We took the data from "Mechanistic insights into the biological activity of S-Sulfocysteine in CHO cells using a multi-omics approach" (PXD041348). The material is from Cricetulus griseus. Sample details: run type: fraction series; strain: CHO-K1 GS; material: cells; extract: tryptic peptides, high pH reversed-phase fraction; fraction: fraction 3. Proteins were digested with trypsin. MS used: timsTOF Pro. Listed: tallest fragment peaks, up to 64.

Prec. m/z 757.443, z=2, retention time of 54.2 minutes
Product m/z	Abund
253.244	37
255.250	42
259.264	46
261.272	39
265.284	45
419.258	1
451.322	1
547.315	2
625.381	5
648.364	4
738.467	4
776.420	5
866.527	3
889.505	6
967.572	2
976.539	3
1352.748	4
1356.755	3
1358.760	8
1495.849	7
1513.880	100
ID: [TMTpro]-NQTQLSSK[TMTpro]
Certainty: 90%
Molecular formula: C52[13C]14H114N14[15N]4O21
Calculated mass: 1512.8757 Da
Share of listed intensity explained: 37%
Bonds covered: 7 of 7
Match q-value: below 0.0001
Observed mass: 1512.871 Da
Fragment annotation: 419.26 (b1) | 451.32 (y1) | 547.32 (b2) | 625.38 (y3) | 648.36 (b3) | 738.47 (y4) | 776.42 (b4) | 866.53 (y5) | 889.51 (b5) | 967.57 (y6) | 976.54 (b6) | 1513.88 (parent)